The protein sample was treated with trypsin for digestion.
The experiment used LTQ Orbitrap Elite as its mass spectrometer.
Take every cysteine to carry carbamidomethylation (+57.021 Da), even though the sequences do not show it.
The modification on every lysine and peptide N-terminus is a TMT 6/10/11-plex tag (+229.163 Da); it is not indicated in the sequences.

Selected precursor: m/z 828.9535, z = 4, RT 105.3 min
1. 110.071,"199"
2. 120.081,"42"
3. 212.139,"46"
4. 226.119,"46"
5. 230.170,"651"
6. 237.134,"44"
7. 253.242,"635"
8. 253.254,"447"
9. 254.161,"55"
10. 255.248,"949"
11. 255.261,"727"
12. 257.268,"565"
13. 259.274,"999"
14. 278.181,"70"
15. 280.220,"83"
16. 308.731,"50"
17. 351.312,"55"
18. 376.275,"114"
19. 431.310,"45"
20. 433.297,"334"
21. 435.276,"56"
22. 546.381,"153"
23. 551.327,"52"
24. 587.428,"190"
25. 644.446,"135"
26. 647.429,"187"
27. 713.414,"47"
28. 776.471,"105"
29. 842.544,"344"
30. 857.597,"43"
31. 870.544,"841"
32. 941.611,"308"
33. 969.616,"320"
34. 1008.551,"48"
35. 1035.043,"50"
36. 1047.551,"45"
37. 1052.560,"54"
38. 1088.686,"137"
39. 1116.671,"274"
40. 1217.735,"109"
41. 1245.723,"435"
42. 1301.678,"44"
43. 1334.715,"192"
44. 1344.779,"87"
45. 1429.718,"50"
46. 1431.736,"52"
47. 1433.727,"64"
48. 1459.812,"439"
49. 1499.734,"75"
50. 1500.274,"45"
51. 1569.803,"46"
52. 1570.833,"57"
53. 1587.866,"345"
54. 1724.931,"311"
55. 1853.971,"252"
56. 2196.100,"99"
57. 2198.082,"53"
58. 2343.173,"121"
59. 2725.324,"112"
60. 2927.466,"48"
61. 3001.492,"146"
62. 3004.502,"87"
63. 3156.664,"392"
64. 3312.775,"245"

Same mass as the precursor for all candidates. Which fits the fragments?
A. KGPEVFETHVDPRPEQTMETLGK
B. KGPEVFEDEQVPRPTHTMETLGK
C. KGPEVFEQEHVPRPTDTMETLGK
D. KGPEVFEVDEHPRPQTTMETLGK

Which one? D, KGPEVFEVDEHPRPQTTMETLGK.

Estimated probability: 0.99
Marked peaks: Imm-H at 110.071, Imm-F at 120.081, tag ion at 230.170, y1 at 376.275, y2 at 433.297, y3 at 546.381, b1 at 587.428, b2 at 644.446, y4 at 647.429, y5 at 776.471, a4 at 842.544, b4 at 870.544, a5 at 941.611, b5 at 969.616, y7 at 1008.551, a6 at 1088.686, b6 at 1116.671, a7 at 1217.735, b7 at 1245.723, y10 at 1334.715, b8 at 1344.779, b21-H2O 2+ at 1431.736, b9 at 1459.812, y12 at 1587.866, y13 at 1724.931, y14 at 1853.971, prec at 3312.775